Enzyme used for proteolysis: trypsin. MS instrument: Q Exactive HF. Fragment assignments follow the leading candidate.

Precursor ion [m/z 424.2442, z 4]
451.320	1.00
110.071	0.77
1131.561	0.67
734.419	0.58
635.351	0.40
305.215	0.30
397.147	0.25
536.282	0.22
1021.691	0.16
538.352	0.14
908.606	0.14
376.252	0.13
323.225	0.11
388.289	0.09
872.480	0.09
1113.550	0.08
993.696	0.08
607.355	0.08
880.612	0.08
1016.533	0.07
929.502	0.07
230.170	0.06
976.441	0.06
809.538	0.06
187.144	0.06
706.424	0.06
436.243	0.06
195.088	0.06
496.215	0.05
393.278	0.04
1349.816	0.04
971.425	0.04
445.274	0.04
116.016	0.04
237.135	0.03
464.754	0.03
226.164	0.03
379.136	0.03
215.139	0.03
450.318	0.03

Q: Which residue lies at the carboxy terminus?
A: Lysine, symbol K.

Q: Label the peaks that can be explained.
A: H immonium 110.071, int HG 195.088, y1²⁺ 226.164, int VH 237.135, tag ion 305.215, b1 376.252, int HGSD 397.147, b5²⁺ 436.243, y1 451.320, b6²⁺ 464.754, b2 536.282, a3 607.355, b3 635.351, a4 706.424, b4 734.419

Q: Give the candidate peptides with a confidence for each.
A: [+304.2071]-AC[+57.0215]VVHGSDLK[+304.2071], very strong